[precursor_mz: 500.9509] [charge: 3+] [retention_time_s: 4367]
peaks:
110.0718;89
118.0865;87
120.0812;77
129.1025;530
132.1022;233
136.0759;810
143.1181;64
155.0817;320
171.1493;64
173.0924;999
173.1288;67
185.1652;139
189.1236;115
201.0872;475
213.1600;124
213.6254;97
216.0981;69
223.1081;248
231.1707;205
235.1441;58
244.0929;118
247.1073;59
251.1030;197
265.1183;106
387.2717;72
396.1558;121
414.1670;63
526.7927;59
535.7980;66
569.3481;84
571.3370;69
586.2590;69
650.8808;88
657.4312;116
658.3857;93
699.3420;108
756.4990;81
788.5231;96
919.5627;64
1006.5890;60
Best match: AEYSYVKSTKLVL (0.90)
Share of listed intensity explained: 56%; Bonds covered: 5 of 12; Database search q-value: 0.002; Observed mass: 1499.831 Da
Assignments: 132.10 is y1 | 136.08 is immonium Y | 173.09 is a2 | 201.09 is b2 | 213.16 is y2-18 | 223.11 is int(YS-28) | 231.17 is y2 | 251.10 is int(YS) | 396.16 is int(YSY-18) | 414.17 is int(YSY) | 569.35 is y10^2 | 650.88 is y11^2 | 788.52 is y7

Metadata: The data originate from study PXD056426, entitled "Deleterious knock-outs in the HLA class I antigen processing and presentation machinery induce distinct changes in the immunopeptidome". Sample from Homo sapiens. Sample conditions: strain: HAP1; material: cultured cells; extract: HLA class I immunopeptides (W6/32 immunoprecipitation). Digestion enzyme: none used. Measured on Q Exactive HF (HCD).